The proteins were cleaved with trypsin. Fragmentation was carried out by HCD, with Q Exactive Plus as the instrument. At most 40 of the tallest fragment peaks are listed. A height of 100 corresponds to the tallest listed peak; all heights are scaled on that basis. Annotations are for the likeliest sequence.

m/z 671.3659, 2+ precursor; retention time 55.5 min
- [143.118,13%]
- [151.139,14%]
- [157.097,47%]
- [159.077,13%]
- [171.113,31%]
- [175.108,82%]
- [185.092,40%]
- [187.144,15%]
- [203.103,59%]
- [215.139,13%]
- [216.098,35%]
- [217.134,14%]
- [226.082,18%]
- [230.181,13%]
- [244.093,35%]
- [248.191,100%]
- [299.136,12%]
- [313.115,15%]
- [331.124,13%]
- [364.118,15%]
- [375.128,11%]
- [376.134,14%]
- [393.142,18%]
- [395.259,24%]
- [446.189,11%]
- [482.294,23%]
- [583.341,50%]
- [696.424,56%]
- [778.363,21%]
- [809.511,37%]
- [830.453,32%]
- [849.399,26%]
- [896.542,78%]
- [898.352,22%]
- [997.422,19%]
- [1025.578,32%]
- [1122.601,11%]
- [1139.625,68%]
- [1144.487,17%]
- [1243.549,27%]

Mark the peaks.
y1	151.139
a2	175.108
b2-H2O	185.092
internal LT-CO	187.144
b2	203.103
internal LT	215.139
internal TN	216.098
internal NE-H2O	226.082
y2-H2O	230.181
internal NE	244.093
y2	248.191
b3-H2O	299.136
internal NES-H2O	313.115
internal NES	331.124
y3	395.259
b4	446.189
y4	482.294
y5	583.341
y6	696.424
y7	809.511
y8	896.542
y9	1025.578
y10-NH3	1122.601
y10	1139.625

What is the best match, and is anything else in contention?
TTNESLLTSFPK(+4.03)
Estimated probability: 0.99

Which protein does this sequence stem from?
RB1-inducible coiled-coil protein 1 (RB1CC1, Q8TDY2), residues 249 to 260.

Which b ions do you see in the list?
b2 and b4.

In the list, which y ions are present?
y1, y2, y3, y4, y5, y6, y7, y8, y9 and y10.